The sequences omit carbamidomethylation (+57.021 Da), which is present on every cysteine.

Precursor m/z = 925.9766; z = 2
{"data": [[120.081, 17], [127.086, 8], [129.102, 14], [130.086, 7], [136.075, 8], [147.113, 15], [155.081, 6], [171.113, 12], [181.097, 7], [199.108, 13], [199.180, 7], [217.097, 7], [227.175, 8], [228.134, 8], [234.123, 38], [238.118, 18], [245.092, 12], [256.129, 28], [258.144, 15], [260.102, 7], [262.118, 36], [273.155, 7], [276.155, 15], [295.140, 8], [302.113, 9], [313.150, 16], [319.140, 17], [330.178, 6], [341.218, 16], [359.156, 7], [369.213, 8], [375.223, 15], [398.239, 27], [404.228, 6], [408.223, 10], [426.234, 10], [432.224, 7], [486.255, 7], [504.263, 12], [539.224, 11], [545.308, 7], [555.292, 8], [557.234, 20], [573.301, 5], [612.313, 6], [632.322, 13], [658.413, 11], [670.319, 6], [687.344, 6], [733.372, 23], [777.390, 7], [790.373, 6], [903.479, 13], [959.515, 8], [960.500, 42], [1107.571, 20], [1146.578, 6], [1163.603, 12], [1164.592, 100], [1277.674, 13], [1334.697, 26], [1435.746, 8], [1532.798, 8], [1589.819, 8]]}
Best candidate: NFGPTGIGFGGLTQQ(deam)VEK
Confidence: 80%
Not ruled out: NFGPTGIGFGGLTQ(deam)QVEK, probability 10%
The peaks do not settle the modification site.
Taxon: Homo sapiens | Neutral mass: 1849.939 Da
Peak assignments for the first candidate:
120.081: Imm-F
127.086: int. GP-CO
129.102: y1-H2O
130.086: y1-NH3
147.113: y1
155.081: int. GP
171.113: int. GI
181.097: int. PT-H2O
199.108: int. PT
228.134: int. GIG
234.123: a2
238.118: int. GPT-H2O
245.092: b2-NH3
256.129: int. GPT
258.144: y2-H2O
262.118: b2
276.155: y2
302.113: b3-NH3
313.150: int. GPTG
319.140: b3
359.156: int. TQQ(deam)
369.213: int. PTGI
375.223: y3
426.234: int. PTGIG
486.255: y4-H2O
504.263: y4
557.234: b6-NH3
573.301: int. PTGIGF
632.322: y5
670.319: b7-NH3
687.344: b7
733.372: y6
903.479: y8
960.500: y9
1107.571: y10
1146.578: y11-H2O
1164.592: y11
1277.674: y12
1334.697: y13
1435.746: y14
1532.798: y15
1589.819: y16

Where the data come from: The sample material stems from Homo sapiens. Sample details: clinical group: histologically normal; time: adult; material: heart; extract: SDS-PAGE gel protein fractionation; method: gel fractionation, LTQ Orbitrap Elite; fraction: 18. Digested with trypsin. Fragmentation type: HCD.